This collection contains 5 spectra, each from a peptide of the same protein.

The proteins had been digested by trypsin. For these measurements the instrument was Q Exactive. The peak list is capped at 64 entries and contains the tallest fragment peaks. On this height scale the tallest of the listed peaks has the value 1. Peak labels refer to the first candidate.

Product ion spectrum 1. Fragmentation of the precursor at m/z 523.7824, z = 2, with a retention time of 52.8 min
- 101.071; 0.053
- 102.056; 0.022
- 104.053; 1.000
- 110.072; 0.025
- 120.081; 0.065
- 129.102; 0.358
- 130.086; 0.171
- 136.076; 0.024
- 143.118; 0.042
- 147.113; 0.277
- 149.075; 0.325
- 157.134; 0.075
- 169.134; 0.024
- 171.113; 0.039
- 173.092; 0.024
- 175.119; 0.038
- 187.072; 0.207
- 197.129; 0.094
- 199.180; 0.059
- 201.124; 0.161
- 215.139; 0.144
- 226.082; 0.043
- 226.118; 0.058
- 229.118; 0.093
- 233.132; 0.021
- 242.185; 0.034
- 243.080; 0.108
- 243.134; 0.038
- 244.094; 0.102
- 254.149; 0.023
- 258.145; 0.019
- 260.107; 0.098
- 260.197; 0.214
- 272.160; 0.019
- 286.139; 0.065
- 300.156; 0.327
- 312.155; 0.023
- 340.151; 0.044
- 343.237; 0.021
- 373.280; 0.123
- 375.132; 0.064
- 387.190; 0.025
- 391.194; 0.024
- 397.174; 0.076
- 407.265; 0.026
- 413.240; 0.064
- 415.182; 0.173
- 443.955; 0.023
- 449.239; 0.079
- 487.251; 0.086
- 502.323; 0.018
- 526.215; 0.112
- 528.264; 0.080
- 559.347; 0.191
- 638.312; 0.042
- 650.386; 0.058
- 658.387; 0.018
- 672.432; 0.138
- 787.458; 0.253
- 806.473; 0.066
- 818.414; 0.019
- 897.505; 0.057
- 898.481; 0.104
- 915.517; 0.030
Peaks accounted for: imm Q = 101.071; imm E = 102.056; imm M = 104.053; y_1-H2O+ = 129.102; y_1-NH3+ = 130.086; int(IG-CO) = 143.118; y_1+ = 147.113; int(IG) = 171.113; int(GE) = 187.072; int(DI-CO) = 201.124; int(EL-CO) = 215.139; int(DI) = 229.118; y_2-H2O+ = 242.185; b_2-NH3+ = 243.080; int(EL) = 243.134; int(QD) = 244.094; b_2+ = 260.107; y_2+ = 260.197; int(DIG) = 286.139; int(IGE) = 300.156; y_3+ = 373.280; b_3+ = 375.132; int(IGEL) = 413.240; int(DIGE) = 415.182; y_4+ = 502.323; y_5+ = 559.347; y_6+ = 672.432; y_7+ = 787.458; y_8-H2O+ = 897.505; y_8-NH3+ = 898.481; y_8+ = 915.517
Candidate: MQDIGELLK (0.99)

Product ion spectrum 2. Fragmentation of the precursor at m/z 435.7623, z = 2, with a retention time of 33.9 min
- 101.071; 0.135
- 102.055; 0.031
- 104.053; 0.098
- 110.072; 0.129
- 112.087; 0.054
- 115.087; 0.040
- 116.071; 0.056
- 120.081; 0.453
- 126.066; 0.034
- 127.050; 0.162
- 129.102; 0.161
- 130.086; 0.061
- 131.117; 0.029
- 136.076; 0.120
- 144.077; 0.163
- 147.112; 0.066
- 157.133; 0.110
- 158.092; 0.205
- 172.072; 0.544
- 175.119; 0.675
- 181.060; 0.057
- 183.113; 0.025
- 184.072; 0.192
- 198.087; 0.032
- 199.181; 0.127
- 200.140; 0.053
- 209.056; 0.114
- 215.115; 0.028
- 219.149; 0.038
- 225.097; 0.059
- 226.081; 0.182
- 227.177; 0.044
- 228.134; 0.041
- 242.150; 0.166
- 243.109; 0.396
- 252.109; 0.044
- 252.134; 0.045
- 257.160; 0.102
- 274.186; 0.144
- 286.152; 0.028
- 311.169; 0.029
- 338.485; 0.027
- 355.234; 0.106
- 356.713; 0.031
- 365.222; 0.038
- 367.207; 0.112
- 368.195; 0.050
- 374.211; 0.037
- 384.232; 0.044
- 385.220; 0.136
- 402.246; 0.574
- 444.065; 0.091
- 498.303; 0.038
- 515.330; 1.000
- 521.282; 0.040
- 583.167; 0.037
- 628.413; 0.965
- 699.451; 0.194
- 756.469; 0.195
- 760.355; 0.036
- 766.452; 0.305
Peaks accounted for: imm Q = 101.071; imm R-NH3 = 112.087; a_2+ = 144.077; y_1-NH3+ = 158.092; b_2+ = 172.072; y_1+ = 175.119; int(LI-CO) = 199.181; int(QV-CO) = 200.140; a_3+ = 215.115; b_3-H2O+ = 225.097; b_3-NH3+ = 226.081; int(LI) = 227.177; int(QV) = 228.134; int(IQ) = 242.150; b_3+ = 243.109; y_2-NH3+ = 257.160; y_2+ = 274.186; int(LIQ) = 355.234; y_3-H2O+ = 384.232; y_3-NH3+ = 385.220; y_3+ = 402.246; y_4-NH3+ = 498.303; y_4+ = 515.330; y_5+ = 628.413; y_6+ = 699.451; y_7+ = 756.469
Candidate: NGALIQVR (0.99)

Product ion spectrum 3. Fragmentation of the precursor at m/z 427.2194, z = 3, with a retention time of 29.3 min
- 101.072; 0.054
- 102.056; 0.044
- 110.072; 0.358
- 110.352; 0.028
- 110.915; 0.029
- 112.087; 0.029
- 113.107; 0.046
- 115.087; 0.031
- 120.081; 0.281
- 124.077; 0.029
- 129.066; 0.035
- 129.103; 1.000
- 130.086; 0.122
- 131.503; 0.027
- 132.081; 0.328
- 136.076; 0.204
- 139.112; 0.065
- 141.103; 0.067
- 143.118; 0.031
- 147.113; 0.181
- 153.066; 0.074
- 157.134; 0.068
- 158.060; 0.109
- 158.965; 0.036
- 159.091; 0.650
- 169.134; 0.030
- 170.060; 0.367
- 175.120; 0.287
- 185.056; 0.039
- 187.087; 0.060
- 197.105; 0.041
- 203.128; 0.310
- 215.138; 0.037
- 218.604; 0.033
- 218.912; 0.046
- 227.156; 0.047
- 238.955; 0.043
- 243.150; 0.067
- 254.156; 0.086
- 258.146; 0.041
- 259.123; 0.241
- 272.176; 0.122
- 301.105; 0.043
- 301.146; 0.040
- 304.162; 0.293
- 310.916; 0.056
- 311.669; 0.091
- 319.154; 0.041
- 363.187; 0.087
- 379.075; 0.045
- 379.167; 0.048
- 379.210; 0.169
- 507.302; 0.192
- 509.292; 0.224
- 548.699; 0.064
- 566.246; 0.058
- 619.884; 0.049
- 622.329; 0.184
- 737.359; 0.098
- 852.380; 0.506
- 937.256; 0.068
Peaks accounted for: imm R-NH3 = 112.087; imm F = 120.081; y_1-H2O+ = 129.103; y_1-NH3+ = 130.086; y_1+ = 147.113; imm W = 159.091; y_4++ = 254.156; a_2+ = 272.176; y_5++ = 311.669; y_4+ = 507.302; y_5+ = 622.329; y_6+ = 737.359; y_7+ = 852.380
Candidate: WIKDDDGRFK (0.99)

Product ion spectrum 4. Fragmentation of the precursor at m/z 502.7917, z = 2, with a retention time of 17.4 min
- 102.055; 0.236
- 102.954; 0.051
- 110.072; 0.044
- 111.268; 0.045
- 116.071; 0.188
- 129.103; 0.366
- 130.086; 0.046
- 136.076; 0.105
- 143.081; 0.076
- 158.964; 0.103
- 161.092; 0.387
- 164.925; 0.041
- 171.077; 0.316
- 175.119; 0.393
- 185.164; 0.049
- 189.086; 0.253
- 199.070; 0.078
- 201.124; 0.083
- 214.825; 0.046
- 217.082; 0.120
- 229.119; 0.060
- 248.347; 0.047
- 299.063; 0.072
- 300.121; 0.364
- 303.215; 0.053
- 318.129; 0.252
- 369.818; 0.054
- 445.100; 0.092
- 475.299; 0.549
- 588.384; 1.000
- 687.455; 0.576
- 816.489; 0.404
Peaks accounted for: imm E = 102.055; a_2+ = 161.092; b_2-H2O+ = 171.077; y_1+ = 175.119; b_2+ = 189.086; int(SE-H2O) = 199.070; int(EV-CO) = 201.124; int(SE) = 217.082; int(EV) = 229.119; b_3-H2O+ = 300.121; y_2+ = 303.215; b_3+ = 318.129; y_4+ = 475.299; y_5+ = 588.384; y_6+ = 687.455; y_7+ = 816.489
Candidate: TSEVIATKR (0.99)

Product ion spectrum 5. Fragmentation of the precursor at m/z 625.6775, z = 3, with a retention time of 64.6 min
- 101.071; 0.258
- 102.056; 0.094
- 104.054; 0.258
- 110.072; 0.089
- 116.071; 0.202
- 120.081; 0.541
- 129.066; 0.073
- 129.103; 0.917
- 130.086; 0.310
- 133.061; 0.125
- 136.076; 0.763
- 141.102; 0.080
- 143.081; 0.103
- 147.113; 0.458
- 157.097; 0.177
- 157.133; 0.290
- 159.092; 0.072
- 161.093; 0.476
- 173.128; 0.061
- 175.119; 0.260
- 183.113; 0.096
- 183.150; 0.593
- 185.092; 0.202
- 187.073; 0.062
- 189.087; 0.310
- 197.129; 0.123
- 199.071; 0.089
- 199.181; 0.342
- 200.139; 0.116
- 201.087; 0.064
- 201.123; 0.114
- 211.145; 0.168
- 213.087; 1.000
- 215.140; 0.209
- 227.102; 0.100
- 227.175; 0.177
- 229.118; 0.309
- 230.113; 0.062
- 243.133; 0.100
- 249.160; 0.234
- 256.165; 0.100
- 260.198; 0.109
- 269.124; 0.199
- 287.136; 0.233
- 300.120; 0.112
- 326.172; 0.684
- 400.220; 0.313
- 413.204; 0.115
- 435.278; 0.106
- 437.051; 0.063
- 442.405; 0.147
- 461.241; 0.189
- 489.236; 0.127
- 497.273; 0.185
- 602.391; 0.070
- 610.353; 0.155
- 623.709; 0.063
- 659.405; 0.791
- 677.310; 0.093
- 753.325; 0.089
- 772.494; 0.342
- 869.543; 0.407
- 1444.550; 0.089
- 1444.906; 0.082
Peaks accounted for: imm Q = 101.071; y_1-H2O+ = 129.103; y_1-NH3+ = 130.086; imm Y = 136.076; y_1+ = 147.113; a_2+ = 161.093; b_2+ = 189.087; y_2+ = 260.198; int(GTQ-H2O) = 269.124; int(GTQ) = 287.136; int(SPD) = 300.120; int(PDL) = 326.172; int(IGTQ) = 400.220; int(SPDL) = 413.204; y_8++ = 435.278; int(PDLY) = 489.236; int(PIGTQ) = 497.273; y_5+ = 602.391; int(PIGTQI) = 610.353; y_6+ = 659.405; b_6+ = 677.310; y_7+ = 772.494; y_8+ = 869.543
Candidate: TSPDLYLDTPIGTQIIK (0.99)

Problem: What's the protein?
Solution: Helix-turn-helix domain-containing protein (FUT82_16235, A0A0B7H1F1, Treponema phagedenis).

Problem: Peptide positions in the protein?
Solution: MQDIGELLK (1-9), TSEVIATKR (136-144), TSPDLYLDTPIGTQIIK (182-198), NGALIQVR (229-236), WIKDDDGRFK (360-369).

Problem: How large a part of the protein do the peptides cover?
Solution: 14%, that is 53 of 376 residues.